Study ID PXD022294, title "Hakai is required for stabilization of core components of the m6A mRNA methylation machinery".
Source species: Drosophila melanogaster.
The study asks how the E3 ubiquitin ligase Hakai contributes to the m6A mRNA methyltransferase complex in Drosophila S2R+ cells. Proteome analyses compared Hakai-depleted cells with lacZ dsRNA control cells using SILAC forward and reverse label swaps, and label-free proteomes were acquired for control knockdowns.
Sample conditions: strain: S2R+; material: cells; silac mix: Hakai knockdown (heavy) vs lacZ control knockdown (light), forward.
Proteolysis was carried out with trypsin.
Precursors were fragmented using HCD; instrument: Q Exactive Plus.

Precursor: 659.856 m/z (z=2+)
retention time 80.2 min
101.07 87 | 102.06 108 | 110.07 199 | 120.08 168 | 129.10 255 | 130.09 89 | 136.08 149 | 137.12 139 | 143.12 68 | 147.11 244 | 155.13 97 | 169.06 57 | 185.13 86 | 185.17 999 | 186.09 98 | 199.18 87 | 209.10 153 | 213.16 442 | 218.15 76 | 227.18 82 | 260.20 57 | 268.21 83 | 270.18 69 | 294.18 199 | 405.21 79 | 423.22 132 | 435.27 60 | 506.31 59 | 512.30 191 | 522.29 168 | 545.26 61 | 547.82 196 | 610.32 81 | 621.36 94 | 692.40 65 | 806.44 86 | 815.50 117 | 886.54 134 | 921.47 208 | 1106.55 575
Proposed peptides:
- VLGQDNAVVQ[+0.9840]FK: firm, 99%
Mods: deamidation on Q10
Calculated mass: 1317.6929 Da
Matched intensity: 66%
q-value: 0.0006
Protein: Small ubiquitin-related modifier (Sumo, O97102)
Protein positions: 17-28
Organism: Drosophila melanogaster
Precursor neutral mass: 1317.697 Da
Fragment ions: a2 185.17, y10 1106.55, b2 213.16, y1-H2O 129.10, y1 147.11, y8 921.47, y2 294.18, y4 522.29, imm(F) 120.08, y3 423.22, int(GQ) 186.09, y5 621.36, y1-NH3 130.09, imm(Q) 101.07, y7 806.44, y11^2 610.32, y3-H2O 405.21, b3 270.18, y6 692.40, y10-NH3^2 545.26